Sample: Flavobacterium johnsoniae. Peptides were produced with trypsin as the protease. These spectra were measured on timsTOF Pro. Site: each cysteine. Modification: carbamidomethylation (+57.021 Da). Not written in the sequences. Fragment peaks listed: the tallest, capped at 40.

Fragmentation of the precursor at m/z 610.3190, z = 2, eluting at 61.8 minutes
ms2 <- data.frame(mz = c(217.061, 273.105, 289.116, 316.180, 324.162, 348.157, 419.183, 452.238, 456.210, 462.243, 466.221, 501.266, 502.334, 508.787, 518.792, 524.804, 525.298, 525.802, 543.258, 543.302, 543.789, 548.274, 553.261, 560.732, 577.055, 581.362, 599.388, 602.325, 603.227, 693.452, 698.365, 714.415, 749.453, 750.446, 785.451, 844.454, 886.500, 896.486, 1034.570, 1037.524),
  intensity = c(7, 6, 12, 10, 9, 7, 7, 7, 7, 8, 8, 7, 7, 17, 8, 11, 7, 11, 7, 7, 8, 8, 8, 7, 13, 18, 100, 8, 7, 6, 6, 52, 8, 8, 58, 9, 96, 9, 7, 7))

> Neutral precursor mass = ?
Applying (m/z − 1.00728) × 2 yields 1218.623 Da.

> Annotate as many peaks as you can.
y4 (502.334), y5 (599.388), y6 (714.415), y7 (785.451), y8 (886.500)

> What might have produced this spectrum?
DAFTADPTLLR
Conf.: very strong
Runners-up: none